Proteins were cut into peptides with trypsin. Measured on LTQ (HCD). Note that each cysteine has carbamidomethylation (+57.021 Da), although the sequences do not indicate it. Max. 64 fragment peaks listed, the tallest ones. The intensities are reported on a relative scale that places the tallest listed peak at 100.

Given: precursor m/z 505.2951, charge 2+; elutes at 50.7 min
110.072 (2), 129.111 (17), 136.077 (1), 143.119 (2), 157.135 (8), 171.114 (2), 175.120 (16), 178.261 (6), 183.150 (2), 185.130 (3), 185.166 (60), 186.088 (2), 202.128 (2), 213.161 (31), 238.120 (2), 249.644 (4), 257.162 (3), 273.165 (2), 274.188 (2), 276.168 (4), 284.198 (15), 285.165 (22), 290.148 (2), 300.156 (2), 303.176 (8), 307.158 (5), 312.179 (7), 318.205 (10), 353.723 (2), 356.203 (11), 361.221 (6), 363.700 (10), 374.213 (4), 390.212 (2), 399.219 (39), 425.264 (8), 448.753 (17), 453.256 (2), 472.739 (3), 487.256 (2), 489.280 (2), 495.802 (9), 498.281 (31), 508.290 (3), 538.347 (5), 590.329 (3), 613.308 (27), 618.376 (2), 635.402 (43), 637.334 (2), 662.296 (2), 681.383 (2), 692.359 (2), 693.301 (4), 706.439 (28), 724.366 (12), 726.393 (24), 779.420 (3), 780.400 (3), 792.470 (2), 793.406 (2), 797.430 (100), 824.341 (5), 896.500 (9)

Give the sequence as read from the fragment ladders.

Precursor neutral mass is 1008.576 Da (m/z 505.2951, charge state 2+).

Starting from water plus a proton (19.018), the y series reads from the C-terminus:
y1 175.120: +156.102 = R
y2 274.188: +99.068 = V
y3 361.221: +87.033 = S
y4 498.281: +137.060 = H
y5 613.308: +115.027 = D
y6 726.393: +113.085 = L/I
y7 797.430: +71.037 = A
y8 896.500: +99.070 = V
MH+ exceeds the last y ion by 113.08, corresponding to L/I

The b series is read from the N-terminus and starts from a proton (1.007):
b2 213.161: +212.154 = a gap, perhaps L/I + V
b3 284.198: +71.037 = A

With a calculated mass of 1008.572 Da, LVALDHSVR is the matched peptide. The steps do not tell L from I, so the letters chosen there are not shown by the ladders.

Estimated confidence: very strong, 99%
Peak labels: 175.120 -> y1; 274.188 -> y2; 361.221 -> y3; 498.281 -> y4; 249.644 -> y4 2+; 613.308 -> y5; 307.158 -> y5 2+; 726.393 -> y6; 363.700 -> y6 2+; 797.430 -> y7; 399.219 -> y7 2+; 896.500 -> y8; 448.753 -> y8 2+; 213.161 -> b2; 284.198 -> b3; 257.162 -> y2-NH3; 779.420 -> y7-H2O; 780.400 -> y7-NH3; 390.212 -> y7-H2O 2+; 185.166 -> a2; 143.119 -> internal-VA-CO; 157.135 -> internal-AL-CO; 171.114 -> internal-VA; 185.130 -> internal-AL; 300.156 -> internal-ALD; 110.072 -> H immonium
Likely also present: AGGVSEGIYR [z=2] - 186.088 -> b3; 508.290 -> y4; 637.334 -> y5; 724.366 -> y6